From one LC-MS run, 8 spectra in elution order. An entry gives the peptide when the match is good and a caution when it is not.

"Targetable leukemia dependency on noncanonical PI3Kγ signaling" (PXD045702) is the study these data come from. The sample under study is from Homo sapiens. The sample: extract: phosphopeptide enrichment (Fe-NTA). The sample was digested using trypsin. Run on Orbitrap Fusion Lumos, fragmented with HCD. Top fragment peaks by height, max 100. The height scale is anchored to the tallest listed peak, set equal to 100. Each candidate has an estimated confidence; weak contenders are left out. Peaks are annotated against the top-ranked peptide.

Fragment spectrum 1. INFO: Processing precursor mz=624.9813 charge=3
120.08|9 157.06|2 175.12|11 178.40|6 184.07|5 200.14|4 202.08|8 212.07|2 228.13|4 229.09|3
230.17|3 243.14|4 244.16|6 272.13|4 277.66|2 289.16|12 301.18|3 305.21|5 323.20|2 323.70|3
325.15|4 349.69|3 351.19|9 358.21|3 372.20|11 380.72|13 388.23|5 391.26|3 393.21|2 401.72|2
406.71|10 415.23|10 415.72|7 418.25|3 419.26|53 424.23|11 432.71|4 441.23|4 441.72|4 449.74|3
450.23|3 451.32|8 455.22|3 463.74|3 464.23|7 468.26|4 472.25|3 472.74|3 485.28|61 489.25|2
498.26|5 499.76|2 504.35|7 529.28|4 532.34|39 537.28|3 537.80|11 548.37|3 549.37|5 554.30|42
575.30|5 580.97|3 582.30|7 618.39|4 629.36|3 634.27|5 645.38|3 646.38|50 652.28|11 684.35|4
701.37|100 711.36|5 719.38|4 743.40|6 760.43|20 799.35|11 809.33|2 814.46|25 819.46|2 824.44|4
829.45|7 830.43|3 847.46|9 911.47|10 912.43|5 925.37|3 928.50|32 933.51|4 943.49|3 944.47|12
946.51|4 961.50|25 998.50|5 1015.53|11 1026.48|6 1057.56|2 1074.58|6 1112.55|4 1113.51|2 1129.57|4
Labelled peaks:
| m/z | ion |
|---|---|
| 120.08 | imm(F) |
| 175.12 | y1 |
| 184.07 | int NS-H2O |
| 200.14 | int LN-CO |
| 202.08 | int NS |
| 228.13 | int LN |
| 229.09 | int NN |
| 243.14 | y4 2+ |
| 272.13 | y2-NH3 |
| 277.66 | y5-H3PO4 2+ |
| 289.16 | y2 |
| 305.21 | whole tag |
| 351.19 | y6-H3PO4 2+ |
| 388.23 | y3 |
| 391.26 | a1 |
| 419.26 | b1 |
| 468.26 | y4-NH3 |
| 485.28 | y4 |
| 504.35 | a2 |
| 532.34 | b2 |
| 554.30 | y5-H3PO4 |
| 618.39 | a3 |
| 629.36 | b3-NH3 |
| 634.27 | y5-H2O |
| 646.38 | b3 |
| 652.28 | y5 |
| 701.37 | y6-H3PO4 |
| 743.40 | b4-NH3 |
| 760.43 | b4 |
| 799.35 | y6 |
| 814.46 | y7-H3PO4 |
| 819.46 | a5 |
| 829.45 | b5-H2O |
| 830.43 | b5-NH3 |
| 847.46 | b5 |
| 912.43 | y7 |
| 928.50 | y8-H3PO4 |
| 933.51 | a6 |
| 943.49 | b6-H2O |
| 944.47 | b6-NH3 |
| 961.50 | b6 |
| 1015.53 | y9-H3PO4 |
| 1026.48 | y8 |
| 1057.56 | b7-NH3 |
| 1074.58 | b7 |
| 1113.51 | y9 |
| 1129.57 | y10-H3PO4 |
Candidate sequences:
  [TMTpro]-NLNNSNLFS[Phospho]PVNR - 0.99
Elemental formula: C71[13C]7H127N22[15N]2O27P; Calculated monoisotopic mass: 1871.9216 Da; From protein: Nuclear pore complex protein Nup98-Nup96 (NUP98, P52948); Protein positions: 604-616

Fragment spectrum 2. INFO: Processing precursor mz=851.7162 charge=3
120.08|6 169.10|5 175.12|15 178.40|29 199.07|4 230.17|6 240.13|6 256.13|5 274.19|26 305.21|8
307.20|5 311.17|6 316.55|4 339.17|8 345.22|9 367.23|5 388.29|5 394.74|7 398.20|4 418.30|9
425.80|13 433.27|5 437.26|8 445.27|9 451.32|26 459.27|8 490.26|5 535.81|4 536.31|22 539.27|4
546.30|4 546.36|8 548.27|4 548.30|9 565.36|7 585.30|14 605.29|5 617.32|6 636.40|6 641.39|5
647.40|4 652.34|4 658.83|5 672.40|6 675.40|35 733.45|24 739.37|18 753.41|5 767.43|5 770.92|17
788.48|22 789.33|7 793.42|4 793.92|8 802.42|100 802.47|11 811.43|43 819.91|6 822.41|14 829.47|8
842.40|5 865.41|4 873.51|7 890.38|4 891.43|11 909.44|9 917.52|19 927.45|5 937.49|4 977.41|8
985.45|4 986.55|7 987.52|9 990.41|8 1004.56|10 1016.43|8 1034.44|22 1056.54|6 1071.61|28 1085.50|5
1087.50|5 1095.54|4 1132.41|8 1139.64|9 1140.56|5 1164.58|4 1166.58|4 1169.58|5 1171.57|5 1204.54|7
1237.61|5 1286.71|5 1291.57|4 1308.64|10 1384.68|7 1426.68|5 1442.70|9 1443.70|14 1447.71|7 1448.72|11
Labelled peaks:
| m/z | ion |
|---|---|
| 175.12 | y1 |
| 274.19 | y2 |
| 305.21 | whole tag |
| 418.30 | b1 |
| 490.26 | y4 |
| 546.36 | b2 |
| 605.29 | y5 |
| 647.40 | a3 |
| 675.40 | b3 |
| 788.48 | b4 |
| 789.33 | y7-H3PO4 |
| 890.38 | y8-H3PO4 |
| 917.52 | b5 |
| 977.41 | y9-H3PO4 |
| 986.55 | b6-H2O |
| 987.52 | b6-NH3 |
| 1004.56 | b6 |
| 1034.44 | y10-H3PO4 |
| 1132.41 | y10 |
| 1164.58 | b7 |
| 1204.54 | y12-H3PO4 |
| 1291.57 | y13-H3PO4 |
| 1308.64 | b9 |
Candidate sequences:
  [TMTpro]-LQELESC[Carbamidomethyl]SGLGSTS[Phospho]DDTDVR - 0.90
  [TMTpro]-LQELESC[Carbamidomethyl]SGLGST[Phospho]SDDTDVR - 0.05
Elemental formula: C93[13C]7H167N26[15N]2O45PS; Calculated monoisotopic mass: 2552.1274 Da; From protein: GTPase-activating protein and VPS9 domain-containing protein 1 (GAPVD1, Q14C86); Protein positions: 735-754

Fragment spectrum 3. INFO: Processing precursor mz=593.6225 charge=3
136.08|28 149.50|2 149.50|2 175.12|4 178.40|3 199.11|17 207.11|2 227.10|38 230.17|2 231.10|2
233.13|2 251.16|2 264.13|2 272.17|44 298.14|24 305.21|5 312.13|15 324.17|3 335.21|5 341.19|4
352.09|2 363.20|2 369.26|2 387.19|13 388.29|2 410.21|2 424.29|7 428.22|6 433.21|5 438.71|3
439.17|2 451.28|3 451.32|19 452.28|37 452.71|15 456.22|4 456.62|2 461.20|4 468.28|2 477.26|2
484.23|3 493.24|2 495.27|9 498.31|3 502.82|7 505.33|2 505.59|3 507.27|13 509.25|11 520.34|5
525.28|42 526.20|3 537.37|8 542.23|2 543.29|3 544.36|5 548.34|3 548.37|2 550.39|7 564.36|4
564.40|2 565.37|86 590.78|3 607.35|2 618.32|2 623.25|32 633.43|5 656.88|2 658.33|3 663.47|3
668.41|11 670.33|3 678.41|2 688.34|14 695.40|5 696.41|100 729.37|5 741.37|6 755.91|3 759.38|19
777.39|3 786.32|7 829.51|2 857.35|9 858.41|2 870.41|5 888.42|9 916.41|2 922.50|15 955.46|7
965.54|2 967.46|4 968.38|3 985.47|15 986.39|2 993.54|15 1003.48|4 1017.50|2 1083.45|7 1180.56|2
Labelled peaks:
| m/z | ion |
|---|---|
| 136.08 | imm(Y) |
| 175.12 | y1 |
| 199.11 | int PE-CO |
| 227.10 | int PE |
| 272.17 | y2 |
| 298.14 | int PEA |
| 305.21 | whole tag |
| 312.13 | y5 2+ |
| 341.19 | y3-H3PO4 |
| 352.09 | int PSS[Phospho] |
| 424.29 | a1 |
| 428.22 | y4-H3PO4 |
| 439.17 | y3 |
| 452.28 | b1 |
| 461.20 | int PEAY |
| 493.24 | y9-H3PO4 2+ |
| 525.28 | y5-H3PO4 |
| 526.20 | y4 |
| 537.37 | a2 |
| 542.23 | y9 2+ |
| 565.37 | b2 |
| 623.25 | y5 |
| 668.41 | a3 |
| 688.34 | y6-H3PO4 |
| 696.41 | b3 |
| 759.38 | y7-H3PO4 |
| 786.32 | y6 |
| 857.35 | y7 |
| 888.42 | y8-H3PO4 |
| 922.50 | b5 |
| 965.54 | a6 |
| 968.38 | y8-H2O |
| 985.47 | y9-H3PO4 |
| 986.39 | y8 |
| 993.54 | b6 |
| 1083.45 | y9 |
Candidate sequences:
  [TMTpro]-FLMPEAYPSS[Phospho]PR - 0.98
Elemental formula: C72[13C]7H121N16[15N]2O24PS; Calculated monoisotopic mass: 1777.8435 Da; From protein: Signal-induced proliferation-associated 1-like protein 1 (SIPA1L1, O43166); Protein positions: 153-164

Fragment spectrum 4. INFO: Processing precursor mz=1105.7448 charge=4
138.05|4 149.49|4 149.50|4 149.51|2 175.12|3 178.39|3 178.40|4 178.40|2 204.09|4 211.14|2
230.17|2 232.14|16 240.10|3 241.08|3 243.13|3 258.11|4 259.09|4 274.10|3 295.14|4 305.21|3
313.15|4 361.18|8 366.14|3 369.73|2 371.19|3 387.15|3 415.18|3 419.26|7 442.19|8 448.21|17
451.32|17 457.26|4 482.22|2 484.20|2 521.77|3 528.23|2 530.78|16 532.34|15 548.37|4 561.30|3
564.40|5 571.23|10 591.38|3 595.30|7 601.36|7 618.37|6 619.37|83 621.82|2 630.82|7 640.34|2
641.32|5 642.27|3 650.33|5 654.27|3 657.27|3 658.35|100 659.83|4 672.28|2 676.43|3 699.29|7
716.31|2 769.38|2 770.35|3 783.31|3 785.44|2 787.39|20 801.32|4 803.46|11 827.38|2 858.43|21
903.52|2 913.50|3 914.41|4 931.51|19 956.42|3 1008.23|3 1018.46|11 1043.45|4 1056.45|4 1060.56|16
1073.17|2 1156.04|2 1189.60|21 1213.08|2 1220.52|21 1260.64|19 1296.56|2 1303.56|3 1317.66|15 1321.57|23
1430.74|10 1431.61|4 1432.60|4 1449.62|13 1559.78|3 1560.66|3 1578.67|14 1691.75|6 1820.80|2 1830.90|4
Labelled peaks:
| m/z | ion |
|---|---|
| 175.12 | y1 |
| 211.14 | int PL |
| 232.14 | y2 |
| 240.10 | int QE-H2O |
| 241.08 | int EE-H2O |
| 243.13 | int LE |
| 258.11 | int QE |
| 259.09 | int EE |
| 274.10 | int SGE |
| 295.14 | int PSQ-H2O |
| 305.21 | whole tag |
| 313.15 | int PSQ |
| 361.18 | y3 |
| 371.19 | int LEQ |
| 387.15 | int QEE |
| 415.18 | int GLED |
| 419.26 | b1 |
| 442.19 | int PSQE |
| 448.21 | y4 |
| 532.34 | b2 |
| 561.30 | y5 |
| 571.23 | int PSQEE |
| 591.38 | a3 |
| 601.36 | b3-H2O |
| 619.37 | b3 |
| 640.34 | y6-H2O |
| 641.32 | y6-NH3 |
| 642.27 | int PSQEEA |
| 658.35 | y6 |
| 716.31 | y13-H2O 2+ |
| 769.38 | y7-H2O |
| 785.44 | b5-H2O |
| 787.39 | y7 |
| 803.46 | b5 |
| 858.43 | y8 |
| 903.52 | a6 |
| 913.50 | b6-H2O |
| 931.51 | b6 |
| 1018.46 | y9 |
| 1060.56 | b7 |
| 1189.60 | b8 |
| 1220.52 | y11 |
| 1260.64 | b9 |
| 1303.56 | y12-H2O |
| 1317.66 | b10 |
| 1321.57 | y12 |
| 1430.74 | b11 |
| 1431.61 | y13-H2O |
| 1432.60 | y13-NH3 |
| 1449.62 | y13 |
| 1559.78 | b12 |
| 1560.66 | y14-H2O |
| 1578.67 | y14 |
| 1691.75 | y15 |
| 1820.80 | y16 |
| 1830.90 | b15 |
Candidate sequences:
  [TMTpro]-NLSPSQEEAGLEDGVSGEIS[Phospho]DTELEQTDSC[Carbamidomethyl]AEPLSEGR - 0.50
  [TMTpro]-NLSPSQEEAGLEDGVS[Phospho]GEISDTELEQTDSC[Carbamidomethyl]AEPLSEGR - 0.35
  [TMTpro]-NLSPSQEEAGLEDGVSGEISDT[Phospho]ELEQTDSC[Carbamidomethyl]AEPLSEGR - 0.10
From protein: Poly(A)-specific ribonuclease PARN (PARN, O95453); Protein positions: 568-605

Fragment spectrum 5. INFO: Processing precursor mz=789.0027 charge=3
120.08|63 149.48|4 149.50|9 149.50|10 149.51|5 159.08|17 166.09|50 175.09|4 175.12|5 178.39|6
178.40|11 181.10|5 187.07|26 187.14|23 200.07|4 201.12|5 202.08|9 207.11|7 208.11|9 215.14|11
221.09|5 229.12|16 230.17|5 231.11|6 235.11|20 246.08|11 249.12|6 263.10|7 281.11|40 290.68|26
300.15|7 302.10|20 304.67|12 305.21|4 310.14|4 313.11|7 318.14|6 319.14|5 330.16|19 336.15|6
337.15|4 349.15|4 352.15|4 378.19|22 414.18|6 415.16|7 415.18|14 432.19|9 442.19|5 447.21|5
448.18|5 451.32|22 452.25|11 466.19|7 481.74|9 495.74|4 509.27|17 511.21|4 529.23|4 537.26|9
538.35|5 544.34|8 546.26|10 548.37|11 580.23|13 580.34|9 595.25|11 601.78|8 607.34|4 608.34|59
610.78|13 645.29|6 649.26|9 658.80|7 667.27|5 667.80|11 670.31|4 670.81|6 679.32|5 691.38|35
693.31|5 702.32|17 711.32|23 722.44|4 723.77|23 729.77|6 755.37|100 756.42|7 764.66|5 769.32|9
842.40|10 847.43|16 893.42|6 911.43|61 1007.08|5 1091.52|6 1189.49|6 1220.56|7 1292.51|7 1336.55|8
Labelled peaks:
| m/z | ion |
|---|---|
| 120.08 | imm(F) |
| 166.09 | y1 |
| 263.10 | y2-H2O |
| 281.11 | y2 |
| 300.15 | int LDA |
| 302.10 | int DAD |
| 305.21 | whole tag |
| 318.14 | int SFT-H2O |
| 330.16 | int TLD |
| 336.15 | int SFT |
| 349.15 | int NSF |
| 352.15 | y3 |
| 415.18 | int LDAD |
| 442.19 | int PTEN |
| 452.25 | b1 |
| 509.27 | b2 |
| 529.23 | int PTENS |
| 544.34 | b3-CH4SO |
| 580.34 | a3 |
| 608.34 | b3 |
| 691.38 | b4-CH4SO |
| 755.37 | b4 |
| 842.40 | b5 |
| 911.43 | b6-H3PO4 |
| 1189.49 | b8-H2O |
| 1336.55 | b9 |
Candidate sequences:
  [TMTpro]-M[Oxidation]GVM[Oxidation]SS[Phospho]PTENSFTLDADF - 0.98
Elemental formula: C91[13C]7H151N20[15N]2O39PS2; Calculated monoisotopic mass: 2363.9863 Da; From protein: Ribonucleoside-diphosphate reductase subunit M2 (RRM2, P31350); Protein positions: 372-389

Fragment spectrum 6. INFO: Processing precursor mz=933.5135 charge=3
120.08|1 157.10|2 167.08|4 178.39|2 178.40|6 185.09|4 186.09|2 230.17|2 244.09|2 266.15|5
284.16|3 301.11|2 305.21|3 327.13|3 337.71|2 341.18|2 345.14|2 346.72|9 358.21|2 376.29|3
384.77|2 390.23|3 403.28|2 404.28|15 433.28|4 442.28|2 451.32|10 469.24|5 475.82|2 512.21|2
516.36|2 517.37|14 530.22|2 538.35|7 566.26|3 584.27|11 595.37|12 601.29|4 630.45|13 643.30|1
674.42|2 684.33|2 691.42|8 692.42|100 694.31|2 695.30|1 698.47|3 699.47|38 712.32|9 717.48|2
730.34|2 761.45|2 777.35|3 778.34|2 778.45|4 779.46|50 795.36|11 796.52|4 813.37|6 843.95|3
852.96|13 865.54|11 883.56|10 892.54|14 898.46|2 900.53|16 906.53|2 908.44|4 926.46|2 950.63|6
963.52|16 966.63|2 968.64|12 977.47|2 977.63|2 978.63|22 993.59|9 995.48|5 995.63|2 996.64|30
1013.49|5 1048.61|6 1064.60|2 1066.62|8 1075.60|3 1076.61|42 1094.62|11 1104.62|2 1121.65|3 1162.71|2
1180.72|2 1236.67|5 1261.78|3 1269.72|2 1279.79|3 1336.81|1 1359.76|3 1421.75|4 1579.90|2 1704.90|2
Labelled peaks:
| m/z | ion |
|---|---|
| 157.10 | int VG |
| 167.08 | int PS-H2O |
| 185.09 | int PS |
| 186.09 | int GQ |
| 244.09 | int QD |
| 266.15 | int PSV-H2O |
| 284.16 | int PSV |
| 301.11 | int GQD |
| 305.21 | whole tag |
| 327.13 | int DQT-H2O |
| 337.71 | y4-H2O 2+ |
| 341.18 | int PSVG |
| 345.14 | int DQT |
| 346.72 | y4 2+ |
| 376.29 | a1 |
| 390.23 | y5 2+ |
| 404.28 | b1 |
| 451.32 | y1 |
| 469.24 | int PSVGQ |
| 517.37 | b2 |
| 538.35 | y2 |
| 584.27 | int PSVGQD |
| 595.37 | y3 |
| 630.45 | b3 |
| 674.42 | y4-H2O |
| 692.42 | y4 |
| 699.47 | b4-H3PO4 |
| 761.45 | y5-H2O |
| 779.46 | y5 |
| 796.52 | b5-H3PO4 |
| 843.95 | y14-H2O 2+ |
| 852.96 | y14 2+ |
| 883.56 | b6-H3PO4 |
| 892.54 | y6 |
| 963.52 | b6-H2O |
| 993.59 | y7 |
| 996.64 | b7-H3PO4 |
| 1066.62 | a7 |
| 1076.61 | b7-H2O |
| 1094.62 | b7 |
| 1104.62 | y8-NH3 |
| 1121.65 | y8 |
| 1180.72 | b9-H3PO4 |
| 1236.67 | y9 |
| 1279.79 | b10-H3PO4 |
| 1336.81 | b11-H3PO4 |
| 1359.76 | b10-H2O |
| 1421.75 | y11 |
| 1579.90 | b13-H3PO4 |
| 1704.90 | y14 |
Candidate sequences:
  [TMTpro]-VLLS[Phospho]PSIPSVGQDQTLSPGSK[TMTpro] - 0.98
Elemental formula: C108[13C]14H207N26[15N]4O41P; Calculated monoisotopic mass: 2797.5124 Da; From protein: Apoptosis-stimulating of p53 protein 2 (TP53BP2, Q13625); Protein positions: 553-573

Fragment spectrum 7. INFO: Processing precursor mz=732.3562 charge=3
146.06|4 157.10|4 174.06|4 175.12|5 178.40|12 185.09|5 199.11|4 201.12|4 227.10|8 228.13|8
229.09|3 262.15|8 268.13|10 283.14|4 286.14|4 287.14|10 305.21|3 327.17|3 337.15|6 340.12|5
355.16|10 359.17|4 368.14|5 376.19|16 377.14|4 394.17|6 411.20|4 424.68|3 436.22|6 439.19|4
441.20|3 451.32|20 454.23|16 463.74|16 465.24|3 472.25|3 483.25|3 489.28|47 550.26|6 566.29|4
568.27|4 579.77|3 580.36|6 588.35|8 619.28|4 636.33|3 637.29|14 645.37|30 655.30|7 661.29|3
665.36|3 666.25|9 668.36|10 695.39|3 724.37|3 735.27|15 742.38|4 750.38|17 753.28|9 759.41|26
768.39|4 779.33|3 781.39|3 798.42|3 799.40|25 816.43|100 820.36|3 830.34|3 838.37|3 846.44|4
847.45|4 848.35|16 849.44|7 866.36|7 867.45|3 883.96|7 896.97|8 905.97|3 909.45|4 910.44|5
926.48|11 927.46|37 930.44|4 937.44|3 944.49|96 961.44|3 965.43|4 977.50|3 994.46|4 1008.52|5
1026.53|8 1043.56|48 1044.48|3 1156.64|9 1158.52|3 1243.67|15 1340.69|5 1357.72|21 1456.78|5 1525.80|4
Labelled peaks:
| m/z | ion |
|---|---|
| 146.06 | a1 |
| 157.10 | int GV |
| 174.06 | b1 |
| 175.12 | y1 |
| 201.12 | int SL |
| 228.13 | int VQ |
| 229.09 | int GNG |
| 262.15 | y2 |
| 287.14 | b2 |
| 359.17 | y3-NH3 |
| 376.19 | y3 |
| 463.74 | y9-H2O 2+ |
| 472.25 | y4-NH3 |
| 489.28 | y4 |
| 588.35 | y5 |
| 645.37 | y6 |
| 666.25 | int PS[Phospho]TSVN |
| 742.38 | y7-NH3 |
| 759.41 | y7 |
| 798.42 | y8-H2O |
| 799.40 | y8-NH3 |
| 816.43 | y8 |
| 905.97 | y18-H3PO4 2+ |
| 926.48 | y9-H2O |
| 927.46 | y9-NH3 |
| 944.49 | y9 |
| 1026.53 | y10-NH3 |
| 1043.56 | y10 |
| 1156.64 | y11 |
| 1243.67 | y12 |
| 1340.69 | y13-NH3 |
| 1357.72 | y13 |
| 1456.78 | y14 |
| 1525.80 | y15-H2O |
Candidate sequences:
  [Acetyl]-MLPS[Phospho]TSVNSLVQGNGVLNSR - 0.50
  [Acetyl]-MLPSTS[Phospho]VNSLVQGNGVLNSR - 0.35
  [Acetyl]-MLPST[Phospho]SVNSLVQGNGVLNSR - 0.15
From protein: Protein unc-50 homolog (UNC50, Q53HI1); Protein positions: 1-20

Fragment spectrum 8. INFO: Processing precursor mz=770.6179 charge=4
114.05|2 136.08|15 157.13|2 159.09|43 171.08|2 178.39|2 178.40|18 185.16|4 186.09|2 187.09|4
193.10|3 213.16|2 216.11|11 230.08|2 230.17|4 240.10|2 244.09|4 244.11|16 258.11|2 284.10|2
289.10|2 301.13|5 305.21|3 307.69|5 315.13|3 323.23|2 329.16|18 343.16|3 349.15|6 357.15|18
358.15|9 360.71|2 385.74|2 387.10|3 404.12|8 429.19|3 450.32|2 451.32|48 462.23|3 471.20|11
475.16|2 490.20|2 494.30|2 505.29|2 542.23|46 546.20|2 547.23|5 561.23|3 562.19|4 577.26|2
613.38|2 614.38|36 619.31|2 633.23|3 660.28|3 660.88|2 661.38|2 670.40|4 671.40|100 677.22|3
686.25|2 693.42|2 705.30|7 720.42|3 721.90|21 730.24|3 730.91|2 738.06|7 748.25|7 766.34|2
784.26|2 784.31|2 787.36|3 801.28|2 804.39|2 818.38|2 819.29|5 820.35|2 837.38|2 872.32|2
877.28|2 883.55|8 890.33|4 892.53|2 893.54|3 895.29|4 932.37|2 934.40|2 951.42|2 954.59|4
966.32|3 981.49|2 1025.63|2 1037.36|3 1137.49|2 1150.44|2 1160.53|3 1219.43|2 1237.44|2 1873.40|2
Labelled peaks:
| m/z | ion |
|---|---|
| 114.05 | b1 |
| 136.08 | imm(Y) |
| 159.09 | imm(W) |
| 171.08 | b2 |
| 185.16 | int IV-CO |
| 186.09 | int NA |
| 213.16 | int IV |
| 216.11 | int GW-CO |
| 230.08 | int DN |
| 244.09 | int QD |
| 244.11 | int GW |
| 258.11 | int DAA |
| 289.10 | int C[Carbamidomethyl]Q |
| 301.13 | int WN |
| 305.21 | whole tag |
| 307.69 | y2 2+ |
| 315.13 | int QDA |
| 329.16 | a3 |
| 343.16 | int IDN |
| 349.15 | int NAY |
| 357.15 | b3 |
| 358.15 | int GWN |
| 385.74 | y4 2+ |
| 404.12 | int C[Carbamidomethyl]QD |
| 429.19 | int GWNA |
| 451.32 | y1 |
| 462.23 | int NAYI |
| 471.20 | b4 |
| 475.16 | int C[Carbamidomethyl]QDA |
| 490.20 | int DNLM[Oxidation] |
| 542.23 | b5 |
| 614.38 | y2 |
| 671.40 | y3 |
| 705.30 | b6 |
| 818.38 | b7 |
| 883.55 | y5 |
| 954.59 | y6 |
| 1025.63 | y7 |
| 1160.53 | b10 |
Candidate sequences:
  [Acetyl]-AGWNAYIDNLM[Oxidation]ADGTC[Carbamidomethyl]QDAAIVGYK[TMTpro] - 0.99
Elemental formula: C128[13C]7H204N32[15N]2O44S2; Calculated monoisotopic mass: 3078.4388 Da; From protein: Profilin-1 (PFN1, P07737); Protein positions: 2-26